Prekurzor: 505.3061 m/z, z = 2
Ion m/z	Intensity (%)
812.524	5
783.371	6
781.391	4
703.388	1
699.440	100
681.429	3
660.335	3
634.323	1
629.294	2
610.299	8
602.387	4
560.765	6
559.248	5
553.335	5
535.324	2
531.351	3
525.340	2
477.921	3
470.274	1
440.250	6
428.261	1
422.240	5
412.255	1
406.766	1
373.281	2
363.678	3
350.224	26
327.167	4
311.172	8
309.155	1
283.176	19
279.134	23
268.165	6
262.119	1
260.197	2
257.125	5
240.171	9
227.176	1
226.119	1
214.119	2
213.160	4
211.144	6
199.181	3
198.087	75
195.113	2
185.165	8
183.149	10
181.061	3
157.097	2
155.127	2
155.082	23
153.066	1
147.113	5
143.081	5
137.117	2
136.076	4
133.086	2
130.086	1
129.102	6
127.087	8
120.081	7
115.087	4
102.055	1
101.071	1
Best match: (+43.01)-GPLPAGTILK
Estimated probability: 99%
Not ruled out: none in contention
PTMs: carbamylation on the N-terminus | Molecular formula: C46H80N12O13 | Precursor error: +0.9 ppm | Matched intensity: 62% | Backbone bonds with an ion: 7 of 9 | Source protein: Host cell factor 1 (HCFC1, P51610) | Location: 714-723 | Measured neutral mass: 1008.598 Da
Assigned peaks: y1-H2O (129.102) | y1-NH3 (130.086) | y1 (147.113) | int. PL-CO (183.149) | b2 (198.087) | int. IL-CO (199.181) | int. PL (211.144) | int. PAG (226.119) | int. IL (227.176) | y2 (260.197) | a3 (283.176) | b3 (311.172) | int. PAGT (327.167) | y7²⁺ (350.224) | y3 (373.281) | y8²⁺ (406.766) | int. PAGTI (440.250) | y5 (531.351) | int. PAGTIL (553.335) | y6 (602.387) | y7-H2O (681.429) | y7 (699.440) | y8 (812.524)

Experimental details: The sample was obtained from Homo sapiens. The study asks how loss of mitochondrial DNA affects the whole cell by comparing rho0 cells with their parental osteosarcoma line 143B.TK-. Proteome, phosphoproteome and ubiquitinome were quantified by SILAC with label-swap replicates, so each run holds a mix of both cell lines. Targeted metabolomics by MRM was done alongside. Conditions of this sample: material: cells; strain: 143B.TK- and its rho0 derivative (mixed); method: SILAC labelling, Q Exactive; silac mix: rho0 cells versus parental 143B.TK- cells. Protease for the digest: trypsin. Acquired with HCD fragmentation.